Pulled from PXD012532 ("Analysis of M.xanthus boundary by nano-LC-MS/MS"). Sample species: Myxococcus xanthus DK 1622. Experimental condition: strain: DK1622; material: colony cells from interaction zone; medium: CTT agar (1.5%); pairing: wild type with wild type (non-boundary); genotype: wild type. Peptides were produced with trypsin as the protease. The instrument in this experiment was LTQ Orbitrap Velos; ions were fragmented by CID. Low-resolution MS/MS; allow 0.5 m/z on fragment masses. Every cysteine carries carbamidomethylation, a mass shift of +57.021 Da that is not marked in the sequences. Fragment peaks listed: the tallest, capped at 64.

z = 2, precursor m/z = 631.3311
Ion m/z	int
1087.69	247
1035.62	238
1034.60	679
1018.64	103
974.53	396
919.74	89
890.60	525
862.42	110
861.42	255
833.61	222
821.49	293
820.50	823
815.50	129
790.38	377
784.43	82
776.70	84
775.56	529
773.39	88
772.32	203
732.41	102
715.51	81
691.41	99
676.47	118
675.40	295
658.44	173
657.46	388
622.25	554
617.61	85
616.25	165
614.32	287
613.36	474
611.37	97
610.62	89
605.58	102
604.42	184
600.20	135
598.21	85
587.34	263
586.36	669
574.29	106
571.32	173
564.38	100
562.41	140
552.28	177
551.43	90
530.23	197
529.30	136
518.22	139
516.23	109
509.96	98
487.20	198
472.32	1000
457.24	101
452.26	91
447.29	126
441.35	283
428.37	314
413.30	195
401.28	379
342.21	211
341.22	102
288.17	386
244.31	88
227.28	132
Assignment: GGEQDFGVAIIR (99%)
Modifications: none
Precursor mass error: +1.1 ppm
Matched intensity: 39%
Backbone bonds with an ion: 8 of 11
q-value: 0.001
Protein match: Chaperonin GroEL 1 (groEL1, Q1D3Y5)
Position in protein: 432-443
Taxon: Myxococcus xanthus
Specificity: one end was not made by the enzyme
Identified fragments:
288.17  y2
401.28  y3
472.32  y4
571.32  y5
775.56  y7
890.60  y8
1018.64  y9
509.96  y9^2
487.20  b5
691.41  b7
790.38  b8
861.42  b9
974.53  b10
1087.69  b11
616.25  b6-H2O
772.32  b8-H2O
622.25  precursor-H2O^2
776.70  y7 isotope
862.42  b9 isotope